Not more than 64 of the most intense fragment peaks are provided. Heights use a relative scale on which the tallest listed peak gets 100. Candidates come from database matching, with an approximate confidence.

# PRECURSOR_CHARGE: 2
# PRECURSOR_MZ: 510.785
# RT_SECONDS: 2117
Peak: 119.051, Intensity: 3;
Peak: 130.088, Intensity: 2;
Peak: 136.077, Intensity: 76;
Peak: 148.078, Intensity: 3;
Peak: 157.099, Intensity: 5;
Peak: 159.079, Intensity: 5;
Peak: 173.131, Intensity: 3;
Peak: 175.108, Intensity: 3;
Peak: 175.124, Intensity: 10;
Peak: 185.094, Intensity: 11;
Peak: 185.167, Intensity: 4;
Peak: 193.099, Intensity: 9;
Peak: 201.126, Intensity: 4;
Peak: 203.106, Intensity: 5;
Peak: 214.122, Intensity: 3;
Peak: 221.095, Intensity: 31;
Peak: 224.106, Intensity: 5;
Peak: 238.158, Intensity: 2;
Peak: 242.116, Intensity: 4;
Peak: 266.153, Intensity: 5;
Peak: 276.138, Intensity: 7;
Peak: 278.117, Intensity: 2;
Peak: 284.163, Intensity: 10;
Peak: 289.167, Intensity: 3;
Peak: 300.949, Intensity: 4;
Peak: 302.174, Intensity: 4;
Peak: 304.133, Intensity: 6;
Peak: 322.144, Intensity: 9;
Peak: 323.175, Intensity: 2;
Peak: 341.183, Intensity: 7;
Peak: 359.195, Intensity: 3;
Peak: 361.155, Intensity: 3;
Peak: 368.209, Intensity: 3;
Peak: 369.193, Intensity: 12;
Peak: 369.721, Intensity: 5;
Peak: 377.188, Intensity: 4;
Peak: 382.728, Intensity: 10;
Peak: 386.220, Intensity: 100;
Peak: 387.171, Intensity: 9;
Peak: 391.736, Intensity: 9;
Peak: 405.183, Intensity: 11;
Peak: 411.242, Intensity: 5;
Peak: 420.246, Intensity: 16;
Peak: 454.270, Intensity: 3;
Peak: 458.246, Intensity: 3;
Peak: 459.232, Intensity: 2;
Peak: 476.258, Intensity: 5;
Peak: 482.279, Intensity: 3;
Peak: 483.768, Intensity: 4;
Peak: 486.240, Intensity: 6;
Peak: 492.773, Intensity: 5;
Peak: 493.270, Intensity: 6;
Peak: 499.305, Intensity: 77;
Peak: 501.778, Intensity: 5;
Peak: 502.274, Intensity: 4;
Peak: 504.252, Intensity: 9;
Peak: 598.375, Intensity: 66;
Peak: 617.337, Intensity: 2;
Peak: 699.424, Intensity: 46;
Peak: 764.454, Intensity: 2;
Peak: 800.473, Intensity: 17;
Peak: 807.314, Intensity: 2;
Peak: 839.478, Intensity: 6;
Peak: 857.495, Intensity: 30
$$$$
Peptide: YGTTVIPNR 99%
Modifications: none
Elemental formula: C45H73N13O14
Explained intensity: 82%
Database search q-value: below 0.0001
Precursor neutral mass: 1019.555 Da
Residues the ladder does not order: none
Peaks accounted for: {"386.220": "y3+", "499.305": "y4+", "136.077": "immonium Y", "598.375": "y5+", "699.424": "y6+", "221.095": "b2+", "857.495": "y8+", "800.473": "y7+", "420.246": "y8-H2O++", "369.193": "y3-NH3+", "405.183": "b4-H2O+", "185.094": "internal TT-H2O", "284.163": "internal TTV-H2O", "175.124": "y1+", "322.144": "b3+", "193.099": "a2+", "391.736": "y7-H2O++", "504.252": "b5-H2O+", "304.133": "b3-H2O+", "839.478": "y8-H2O+", "501.778": "parent-H2O++", "159.079": "internal GT", "203.106": "internal TT", "201.126": "internal TV", "502.274": "parent-NH3++", "302.174": "internal TTV", "482.279": "y4-NH3+", "173.131": "internal TV-CO", "368.209": "y3-H2O+", "175.108": "internal TT-CO", "289.167": "y2+", "359.195": "internal GTTV", "617.337": "b6-H2O+"}

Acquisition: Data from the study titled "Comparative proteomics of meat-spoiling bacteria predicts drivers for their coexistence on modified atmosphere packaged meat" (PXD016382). Recorded for this sample: material: bacterial cells; medium: meat simulation medium; time: exponential growth phase. Protein cleavage by trypsin. Fragmentation was carried out by HCD, with Q Exactive HF-X as the instrument.